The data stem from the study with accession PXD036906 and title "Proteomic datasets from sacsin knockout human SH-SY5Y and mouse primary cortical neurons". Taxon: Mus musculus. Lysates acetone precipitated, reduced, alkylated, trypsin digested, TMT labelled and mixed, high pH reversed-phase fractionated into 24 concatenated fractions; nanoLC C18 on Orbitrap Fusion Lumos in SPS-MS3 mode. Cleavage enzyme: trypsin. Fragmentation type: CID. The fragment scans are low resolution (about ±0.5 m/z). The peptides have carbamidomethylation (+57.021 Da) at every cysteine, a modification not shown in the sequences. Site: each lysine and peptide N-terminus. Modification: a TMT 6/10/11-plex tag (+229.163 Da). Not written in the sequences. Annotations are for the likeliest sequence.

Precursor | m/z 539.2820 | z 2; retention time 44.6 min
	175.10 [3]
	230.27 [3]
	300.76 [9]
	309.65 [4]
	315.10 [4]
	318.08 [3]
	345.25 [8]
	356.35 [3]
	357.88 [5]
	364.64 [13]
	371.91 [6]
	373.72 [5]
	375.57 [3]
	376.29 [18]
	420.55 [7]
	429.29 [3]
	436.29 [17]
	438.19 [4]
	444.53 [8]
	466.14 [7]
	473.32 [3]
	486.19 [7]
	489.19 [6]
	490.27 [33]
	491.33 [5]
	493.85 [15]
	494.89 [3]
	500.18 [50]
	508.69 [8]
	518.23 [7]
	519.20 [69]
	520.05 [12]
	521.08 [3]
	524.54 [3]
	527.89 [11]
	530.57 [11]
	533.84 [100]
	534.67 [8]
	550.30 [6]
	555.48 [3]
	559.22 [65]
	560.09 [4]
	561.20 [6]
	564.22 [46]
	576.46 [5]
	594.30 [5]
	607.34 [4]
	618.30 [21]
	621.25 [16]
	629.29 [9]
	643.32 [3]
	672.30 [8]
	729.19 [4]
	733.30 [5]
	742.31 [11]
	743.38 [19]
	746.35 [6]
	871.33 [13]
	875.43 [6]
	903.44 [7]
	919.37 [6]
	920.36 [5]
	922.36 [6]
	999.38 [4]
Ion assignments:
- 175.10: y(1) +R
- 519.20: y(4) +LAC
- 733.30: y(6) +VD
- 345.25: b(1) +D
- 559.22: b(3) +VD
- 672.30: b(4) +L
- 743.38: b(5) +A
- 903.44: b(6) +C
- 875.43: a(6)
- 520.05: y(4) isotope
- 560.09: b(3) isotope
Top hit: DVDLACR [low]; or DVDIACR [low]
I/L variants: identical fragment masses.